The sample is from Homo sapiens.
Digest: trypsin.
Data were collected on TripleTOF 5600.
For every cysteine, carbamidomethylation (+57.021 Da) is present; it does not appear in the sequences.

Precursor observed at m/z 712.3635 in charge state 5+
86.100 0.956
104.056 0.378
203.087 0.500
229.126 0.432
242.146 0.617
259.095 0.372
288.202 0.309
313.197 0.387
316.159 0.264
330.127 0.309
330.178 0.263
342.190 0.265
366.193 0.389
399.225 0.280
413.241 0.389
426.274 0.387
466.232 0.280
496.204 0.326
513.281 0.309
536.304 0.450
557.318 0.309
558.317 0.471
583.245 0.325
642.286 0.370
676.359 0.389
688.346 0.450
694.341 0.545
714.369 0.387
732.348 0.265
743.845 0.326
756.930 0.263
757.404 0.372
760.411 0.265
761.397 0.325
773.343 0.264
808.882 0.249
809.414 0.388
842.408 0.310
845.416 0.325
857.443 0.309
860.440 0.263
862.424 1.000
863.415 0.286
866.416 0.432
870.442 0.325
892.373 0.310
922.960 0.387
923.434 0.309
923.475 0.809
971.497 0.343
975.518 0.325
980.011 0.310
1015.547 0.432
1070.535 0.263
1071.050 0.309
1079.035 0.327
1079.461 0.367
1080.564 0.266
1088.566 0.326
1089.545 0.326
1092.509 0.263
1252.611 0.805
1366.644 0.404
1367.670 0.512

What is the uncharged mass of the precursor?
Subtract 1.00728 from the m/z and multiply the result by 5: 3556.781 Da.

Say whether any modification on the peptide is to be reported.
No.

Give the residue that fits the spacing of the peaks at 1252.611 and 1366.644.
With a residue mass of 114.043, asparagine (N) matches the gap of 114.033.

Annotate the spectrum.
288.20 y2 +LR, 676.36 y5 +NHH, 862.42 y7 +GE, 975.52 y8 +L, 1089.55 y9 +N, 1252.61 y10 +Y, 1366.64 y11 +N, 866.42 y14++ +DLH, 922.96 y15++ +I, 1079.04 y18++ +QAL, 757.40 y19+++ +I, 203.09 b2 +MA, 557.32 b5 +LLQ, 688.35 b6 +M, 860.44 b8 +AT, 1088.57 b10 +VE, 330.18 y5-NH3++, 845.42 y7-NH3, 743.85 y12-NH3++, 1070.54 b10-H2O, 330.13 int(EEA), 413.24 int(ALID)

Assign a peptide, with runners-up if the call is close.
MALLQMATVEEAIQALIDLHNYNLGENHHLR
Chance of being right: 0.99

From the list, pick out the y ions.
y2, y5, y7, y8, y9, y10, y11, y14, y15, y18 and y19.

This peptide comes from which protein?
Polypyrimidine tract-binding protein 2 (PTBP2, Q9UKA9), residues 493 to 523.

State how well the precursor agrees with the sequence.
Taking 712.3657 as the calculated m/z, the error equals -3.0 ppm.

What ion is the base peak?
Peak m/z 862.424 -> y7: the last 7 residues (GENHHLR), charge 1+.